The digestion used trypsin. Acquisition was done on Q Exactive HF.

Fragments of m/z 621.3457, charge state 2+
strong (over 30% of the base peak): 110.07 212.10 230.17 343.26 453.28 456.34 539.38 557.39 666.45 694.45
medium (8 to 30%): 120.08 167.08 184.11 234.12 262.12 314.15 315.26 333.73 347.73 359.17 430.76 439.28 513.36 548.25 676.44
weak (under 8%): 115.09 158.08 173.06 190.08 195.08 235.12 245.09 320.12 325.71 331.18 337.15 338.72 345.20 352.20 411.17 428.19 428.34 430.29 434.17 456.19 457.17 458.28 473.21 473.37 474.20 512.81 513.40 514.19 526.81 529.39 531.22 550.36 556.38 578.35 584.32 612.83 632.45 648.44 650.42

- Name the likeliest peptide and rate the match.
  (tmt)-IITHPNFNG (confidence 0.98)

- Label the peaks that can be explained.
  110.07 imm(H)
120.08 imm(F)
173.06 y2-NH3
184.11 int(PN-CO)
190.08 y2
212.10 int(PN)
230.17 whole tag
234.12 int(NF-CO)
235.12 int(HP)
262.12 int(NF)
315.26 a1
320.12 y3-NH3
337.15 y3
338.72 b4-H2O^2+
343.26 b1
347.73 b4^2+
352.20 int(ITH)
359.17 int(PNF)
428.34 a2
434.17 y4-NH3
453.28 b6^2+
456.34 b2
473.21 int(PNFN)
526.81 b7^2+
529.39 a3
531.22 y5-NH3
539.38 b3-H2O
548.25 y5
557.39 b3
612.83 precursor-NH3^2+
666.45 a4
676.44 b4-H2O
694.45 b4

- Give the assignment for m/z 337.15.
  The peak at m/z 337.15 is y3: the last 3 residues (FNG), charge 1+.